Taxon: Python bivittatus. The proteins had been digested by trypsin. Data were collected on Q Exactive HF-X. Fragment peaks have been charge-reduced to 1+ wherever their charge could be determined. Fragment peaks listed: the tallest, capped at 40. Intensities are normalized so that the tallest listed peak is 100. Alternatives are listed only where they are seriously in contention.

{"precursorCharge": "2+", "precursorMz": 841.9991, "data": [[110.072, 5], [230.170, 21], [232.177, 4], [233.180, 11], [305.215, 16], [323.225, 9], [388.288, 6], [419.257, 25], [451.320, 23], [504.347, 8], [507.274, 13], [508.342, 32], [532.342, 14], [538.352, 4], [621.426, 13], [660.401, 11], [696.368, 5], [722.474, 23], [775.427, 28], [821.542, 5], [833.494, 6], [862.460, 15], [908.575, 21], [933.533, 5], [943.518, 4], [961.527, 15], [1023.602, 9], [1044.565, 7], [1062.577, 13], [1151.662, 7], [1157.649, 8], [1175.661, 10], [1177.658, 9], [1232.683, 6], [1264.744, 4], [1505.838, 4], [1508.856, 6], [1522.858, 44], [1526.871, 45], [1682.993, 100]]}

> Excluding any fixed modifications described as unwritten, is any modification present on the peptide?
Yes, specifically a TMTpro tag on the N-terminus and a TMTpro tag on K10.

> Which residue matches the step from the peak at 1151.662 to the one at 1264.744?
Peak-to-peak difference 113.082; matches leucine or isoleucine (L/I), residue mass 113.084.

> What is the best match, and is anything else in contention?
[TMTpro]-NIQDSVTLGK[TMTpro]
Est. probability: 99%

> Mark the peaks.
451.320: y1; 508.342: y2; 621.426: y3; 722.474: y4; 821.542: y5; 908.575: y6; 1023.602: y7; 1151.662: y8; 1264.744: y9; 419.257: b1; 532.342: b2; 660.401: b3; 775.427: b4; 862.460: b5; 961.527: b6; 1062.577: b7; 1175.661: b8; 1232.683: b9; 943.518: b6-H2O; 1044.565: b7-H2O; 1157.649: b8-H2O; 504.347: a2; 933.533: a6; 833.494: prec-NH3^2; 1682.993: prec; 305.215: whole tag

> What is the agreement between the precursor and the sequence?
The calculated m/z comes out at 842.0003, for an error of -1.4 ppm.

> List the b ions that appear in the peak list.
b1, b2, b3, b4, b5, b6, b7, b8 and b9.

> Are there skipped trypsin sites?
The peptide contains none.